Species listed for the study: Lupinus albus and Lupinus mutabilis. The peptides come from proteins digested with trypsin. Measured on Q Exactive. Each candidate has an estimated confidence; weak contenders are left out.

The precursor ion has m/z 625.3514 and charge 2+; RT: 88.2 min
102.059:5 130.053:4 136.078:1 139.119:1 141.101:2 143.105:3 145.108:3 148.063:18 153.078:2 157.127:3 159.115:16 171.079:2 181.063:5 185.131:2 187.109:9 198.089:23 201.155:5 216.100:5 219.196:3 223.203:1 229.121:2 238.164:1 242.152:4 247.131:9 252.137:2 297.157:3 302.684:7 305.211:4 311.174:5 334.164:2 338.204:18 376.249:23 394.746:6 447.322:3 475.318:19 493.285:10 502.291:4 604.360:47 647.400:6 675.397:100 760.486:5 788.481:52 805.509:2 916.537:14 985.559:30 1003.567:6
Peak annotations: b_4 at 675.397 | b_5 at 788.481 | b_3 at 604.360 | b_7-H2O at 985.559 | b_1 at 376.249 | b_2 at 475.318 | b_6 at 916.537 | internal SV at 187.109 | y_2 at 247.131 | b_7 at 1003.567 | a_4 at 647.400 | a_5 at 760.486 | cleaved tag at 305.211 | a_2 at 447.322 | y_2-H2O at 229.121 | y_3 at 334.164
Suggested sequence: [iTRAQ8plex]-AVEAIQSVE, near certain, 99%
Explained intensity: 66%
Bonds covered: 7 of 8
Order not fixed by the main ion series: V8-E9